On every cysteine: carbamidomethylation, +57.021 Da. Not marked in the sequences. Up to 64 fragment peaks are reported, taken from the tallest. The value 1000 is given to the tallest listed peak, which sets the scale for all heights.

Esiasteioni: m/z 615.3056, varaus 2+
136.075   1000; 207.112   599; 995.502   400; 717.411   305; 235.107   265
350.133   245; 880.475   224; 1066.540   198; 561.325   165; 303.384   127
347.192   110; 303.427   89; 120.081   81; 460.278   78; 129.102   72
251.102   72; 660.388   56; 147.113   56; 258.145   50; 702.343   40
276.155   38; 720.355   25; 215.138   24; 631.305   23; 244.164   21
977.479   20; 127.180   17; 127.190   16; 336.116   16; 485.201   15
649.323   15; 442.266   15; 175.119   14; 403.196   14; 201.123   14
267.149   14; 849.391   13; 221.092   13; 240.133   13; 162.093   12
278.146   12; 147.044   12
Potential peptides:
* YADYGVTLAEK, 99%
Matched intensity: 86% | Bonds covered: 10 of 10 | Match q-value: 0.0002 | Organism: Stylophora pistillata | Measured neutral mass: 1228.597 Da | Order taken from the database: none
Annotated peaks: 147.113: y1; 276.155: y2; 347.192: y3; 460.278: y4; 561.325: y5; 660.388: y6; 717.411: y7; 880.475: y8; 995.502: y9; 1066.540: y10; 235.107: b2; 350.133: b3; 129.102: y1-H2O; 258.145: y2-H2O; 442.266: y4-H2O; 207.112: a2; 201.123: int VT; 215.138: int TL; 221.092: int YG; 336.116: int DYG; 136.075: immonium Y

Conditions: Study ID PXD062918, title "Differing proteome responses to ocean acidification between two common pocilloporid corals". The material is from Stylophora pistillata. Experimental condition: material: whole body tissue; treatment: seawater pCO2 ~480 ppm (control); time: 62 days; medium: seawater at 28 C; method: Q Exactive HF, label-free. For digestion, trypsin was used. The spectra were recorded with HCD fragmentation.